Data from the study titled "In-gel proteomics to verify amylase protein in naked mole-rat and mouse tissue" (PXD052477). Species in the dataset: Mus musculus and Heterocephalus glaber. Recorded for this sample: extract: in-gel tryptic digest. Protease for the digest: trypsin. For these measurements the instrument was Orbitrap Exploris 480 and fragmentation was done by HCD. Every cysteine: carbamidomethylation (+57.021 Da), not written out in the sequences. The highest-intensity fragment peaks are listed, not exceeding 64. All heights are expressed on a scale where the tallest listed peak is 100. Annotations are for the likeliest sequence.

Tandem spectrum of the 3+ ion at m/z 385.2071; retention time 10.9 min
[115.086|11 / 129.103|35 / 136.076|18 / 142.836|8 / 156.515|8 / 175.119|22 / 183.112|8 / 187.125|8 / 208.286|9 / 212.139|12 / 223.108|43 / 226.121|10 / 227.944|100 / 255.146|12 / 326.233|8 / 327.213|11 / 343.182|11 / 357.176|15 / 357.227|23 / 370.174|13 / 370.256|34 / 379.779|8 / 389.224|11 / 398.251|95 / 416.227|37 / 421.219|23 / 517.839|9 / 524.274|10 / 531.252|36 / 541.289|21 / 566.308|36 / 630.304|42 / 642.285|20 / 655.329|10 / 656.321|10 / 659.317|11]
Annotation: {"y1 +R": 175.119, "y4 +GSP": 416.227, "y5 +D": 531.252, "y6 +Q": 659.317, "b3 +RVA": 327.213, "b4 +A": 398.251, "y2-NH3": 255.146, "y6-NH3": 642.285, "y7-NH3++": 370.174, "a4": 370.256}
Proposed sequence: RVAAPQDGSPR
Chance of being right: 99%
Runners-up: none
Mods: none
Precursor neutral mass: 1152.599 Da
Residues the ladder does not order: R1-A3, G8-P10